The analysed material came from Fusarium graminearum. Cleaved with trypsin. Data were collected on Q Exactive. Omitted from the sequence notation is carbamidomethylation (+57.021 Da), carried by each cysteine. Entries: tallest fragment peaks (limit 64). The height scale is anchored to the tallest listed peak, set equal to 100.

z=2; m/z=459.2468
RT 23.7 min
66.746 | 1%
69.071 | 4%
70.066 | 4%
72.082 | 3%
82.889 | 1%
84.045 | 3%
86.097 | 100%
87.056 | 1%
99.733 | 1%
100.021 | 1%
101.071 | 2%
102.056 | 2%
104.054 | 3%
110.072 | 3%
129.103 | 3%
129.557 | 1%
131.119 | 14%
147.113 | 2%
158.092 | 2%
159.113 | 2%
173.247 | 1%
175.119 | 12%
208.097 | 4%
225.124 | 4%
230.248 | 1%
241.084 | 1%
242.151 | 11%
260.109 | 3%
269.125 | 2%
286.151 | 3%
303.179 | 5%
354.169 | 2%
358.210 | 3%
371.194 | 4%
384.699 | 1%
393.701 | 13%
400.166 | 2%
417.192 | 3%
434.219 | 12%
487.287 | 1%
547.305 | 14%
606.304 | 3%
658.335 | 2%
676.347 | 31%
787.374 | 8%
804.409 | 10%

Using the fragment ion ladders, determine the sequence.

The neutral mass calculated from the precursor m/z 459.2468 and charge 2+ is 916.479 Da.

y ladder, read from the C-terminal end, beginning with water plus a proton (19.018):
y1 175.119: +156.101 = R
y2 303.179: +128.060 = Q
y3 434.219: +131.040 = M
y4 547.305: +113.086 = L/I
y5 676.347: +129.042 = E
y6 804.409: +128.062 = Q
The gap from the last y ion to the whole peptide (MH+) is 113.08, which corresponds to L/I

Start at 1.007 (a proton) and follow the b series from the N-terminus:
b2 242.151: +241.144 = a gap that fits L/I + Q (order open)
b3 371.194: +129.043 = E

This spectrum was matched to IQEIMQR, which has a computed mass of 916.480 Da. The masses do not tell L from I, so that choice is not read from the ladders.

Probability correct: 99%
Labelled peaks: imm E-H2O at 84.045; imm L/I at 86.097; imm Q at 101.071; imm E at 102.056; imm M at 104.054; y_1-NH3+ at 158.092; y_1+ at 175.119; b_2-NH3+ at 225.124; b_2+ at 242.151; internal-MQ at 260.109; y_2-NH3+ at 286.151; y_2+ at 303.179; b_3-NH3+ at 354.169; b_3+ at 371.194; y_6-H2O++ at 393.701; y_3-NH3+ at 417.192; y_3+ at 434.219; y_4+ at 547.305; y_5-H2O+ at 658.335; y_5+ at 676.347; y_6-NH3+ at 787.374; y_6+ at 804.409